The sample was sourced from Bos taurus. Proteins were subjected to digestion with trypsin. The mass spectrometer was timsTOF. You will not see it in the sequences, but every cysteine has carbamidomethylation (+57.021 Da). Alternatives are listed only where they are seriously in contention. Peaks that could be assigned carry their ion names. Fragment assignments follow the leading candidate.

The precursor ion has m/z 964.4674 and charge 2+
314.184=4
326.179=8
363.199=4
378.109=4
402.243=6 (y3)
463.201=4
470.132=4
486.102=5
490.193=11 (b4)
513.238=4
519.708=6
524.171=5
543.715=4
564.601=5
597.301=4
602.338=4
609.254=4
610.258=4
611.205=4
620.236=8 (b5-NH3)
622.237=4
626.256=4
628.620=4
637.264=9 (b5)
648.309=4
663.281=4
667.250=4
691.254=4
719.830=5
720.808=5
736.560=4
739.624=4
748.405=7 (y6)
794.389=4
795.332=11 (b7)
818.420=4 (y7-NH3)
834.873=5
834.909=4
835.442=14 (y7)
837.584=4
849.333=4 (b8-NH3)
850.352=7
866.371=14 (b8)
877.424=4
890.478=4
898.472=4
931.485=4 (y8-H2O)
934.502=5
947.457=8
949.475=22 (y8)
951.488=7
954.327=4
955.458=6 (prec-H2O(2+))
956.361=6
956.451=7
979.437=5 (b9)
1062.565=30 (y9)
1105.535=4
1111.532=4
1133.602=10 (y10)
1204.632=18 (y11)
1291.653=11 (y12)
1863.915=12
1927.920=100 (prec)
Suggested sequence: LM(ox)NDFSAALNSFQAVQR 99%
Chemical formula: C83H130N24O27S; Calculated mass: 1926.9258 Da; Precursor error: -2.9 ppm; Explained intensity: 58%; Bond coverage: 9 of 16; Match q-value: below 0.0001; Protein's organism: Bos taurus; Measured neutral mass: 1926.920 Da; Residues whose order the peaks leave open: L1-D4, F12-A14, V15-R17